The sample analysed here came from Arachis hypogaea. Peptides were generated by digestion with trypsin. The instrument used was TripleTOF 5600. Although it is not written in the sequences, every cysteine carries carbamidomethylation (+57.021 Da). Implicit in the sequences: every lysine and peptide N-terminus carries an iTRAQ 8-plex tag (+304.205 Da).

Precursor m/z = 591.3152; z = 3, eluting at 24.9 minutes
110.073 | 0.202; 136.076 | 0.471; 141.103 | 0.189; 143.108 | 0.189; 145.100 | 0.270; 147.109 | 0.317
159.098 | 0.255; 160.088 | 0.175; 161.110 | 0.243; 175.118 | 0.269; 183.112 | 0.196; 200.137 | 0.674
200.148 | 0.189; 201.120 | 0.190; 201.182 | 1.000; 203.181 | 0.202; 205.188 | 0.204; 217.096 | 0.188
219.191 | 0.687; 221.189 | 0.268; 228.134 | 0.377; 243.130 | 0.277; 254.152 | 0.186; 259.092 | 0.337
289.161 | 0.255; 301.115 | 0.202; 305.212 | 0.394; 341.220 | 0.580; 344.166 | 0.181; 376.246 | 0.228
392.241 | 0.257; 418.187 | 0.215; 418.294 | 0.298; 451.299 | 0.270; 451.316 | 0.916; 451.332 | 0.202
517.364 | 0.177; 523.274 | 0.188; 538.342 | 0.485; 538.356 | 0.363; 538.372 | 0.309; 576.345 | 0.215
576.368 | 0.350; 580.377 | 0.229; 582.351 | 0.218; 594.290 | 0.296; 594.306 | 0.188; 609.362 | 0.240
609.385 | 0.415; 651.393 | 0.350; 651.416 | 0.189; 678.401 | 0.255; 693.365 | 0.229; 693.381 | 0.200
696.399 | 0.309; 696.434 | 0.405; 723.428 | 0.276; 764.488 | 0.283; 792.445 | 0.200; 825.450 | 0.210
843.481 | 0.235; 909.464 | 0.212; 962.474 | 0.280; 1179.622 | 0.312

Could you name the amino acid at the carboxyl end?
R = arginine.

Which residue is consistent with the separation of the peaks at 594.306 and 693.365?
For a gap of 99.059, the match is valine (V), with residue mass 99.068.

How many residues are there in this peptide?
Residue count: 14.

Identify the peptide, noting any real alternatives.
SIAFSPTAVAYANR - high, 99%

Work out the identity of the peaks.
136.08 imm Y, 175.12 y_1, 289.16 y_2, 305.21 cleaved tag, 392.24 b_1, 576.37 b_3, 594.31 y_5, 693.37 y_6, 723.43 b_4, 792.45 b_5-H2O

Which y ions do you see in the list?
y1, y2, y5 and y6.

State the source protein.
RNA polymerase II-associated protein (DS421_19g651050, A0A6B9V986), residues 127 to 140 (not unique: other genes encoding it, 2).

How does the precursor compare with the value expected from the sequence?
Referenced to the computed m/z of 591.3263, the error is -18.8 ppm.